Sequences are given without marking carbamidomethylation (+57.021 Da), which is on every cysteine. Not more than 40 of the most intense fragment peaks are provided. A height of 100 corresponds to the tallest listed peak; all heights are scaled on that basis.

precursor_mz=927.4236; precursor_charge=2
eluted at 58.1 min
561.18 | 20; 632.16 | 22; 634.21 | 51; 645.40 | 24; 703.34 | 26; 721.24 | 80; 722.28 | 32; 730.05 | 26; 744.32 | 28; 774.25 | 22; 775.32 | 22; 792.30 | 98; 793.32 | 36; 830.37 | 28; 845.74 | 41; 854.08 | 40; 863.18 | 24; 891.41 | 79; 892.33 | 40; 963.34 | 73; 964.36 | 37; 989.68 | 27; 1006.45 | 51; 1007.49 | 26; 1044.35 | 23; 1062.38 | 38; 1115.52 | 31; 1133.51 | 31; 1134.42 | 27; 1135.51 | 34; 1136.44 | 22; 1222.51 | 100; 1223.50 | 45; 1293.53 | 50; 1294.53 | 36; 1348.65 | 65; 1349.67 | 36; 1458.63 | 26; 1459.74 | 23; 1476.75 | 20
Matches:
1) (-17.03)-QKSSFASEDVASKQTEE (confidence 0.99)
PTMs: cyclisation to pyroglutamate on the N-terminus
Taxon: Schizosaccharomyces pombe
Observed mass: 1852.833 Da
Residues whose order the peaks leave open: Q1-F5, T15-E16
Peak assignments: 561.18 b(5); 632.16 b(6); 634.21 y(5); 703.34 y(6)-H2O; 721.24 y(6); 722.28 y(6) isotope; 774.25 y(7)-H2O; 775.32 y(7)-NH3; 792.30 y(7); 793.32 y(7) isotope; 830.37 b(8)-H2O; 854.08 b(16) 2+; 891.41 y(8); 892.33 y(8) isotope; 963.34 b(9); 964.36 b(9) isotope; 1006.45 y(9); 1007.49 y(9) isotope; 1044.35 b(10)-H2O; 1062.38 b(10); 1133.51 b(11); 1134.42 b(11) isotope; 1135.51 y(10); 1136.44 y(10) isotope; 1222.51 y(11); 1223.50 y(11) isotope; 1293.53 y(12); 1294.53 y(12) isotope; 1348.65 b(13); 1349.67 b(13) isotope; 1458.63 b(14)-H2O; 1459.74 b(14)-H2O isotope; 1476.75 b(14)

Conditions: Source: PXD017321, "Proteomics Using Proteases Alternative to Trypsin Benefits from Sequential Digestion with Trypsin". Sample organism: Schizosaccharomyces pombe OY26. Sample details: strain: oy26; material: whole cell lysate; extract: in-gel digest with GluC. Digestion of the proteins employed Glu-C. Fragmentation by CID; spectra measured on LTQ Orbitrap Elite. Fragments were measured at unit resolution, so match them within 0.5 m/z.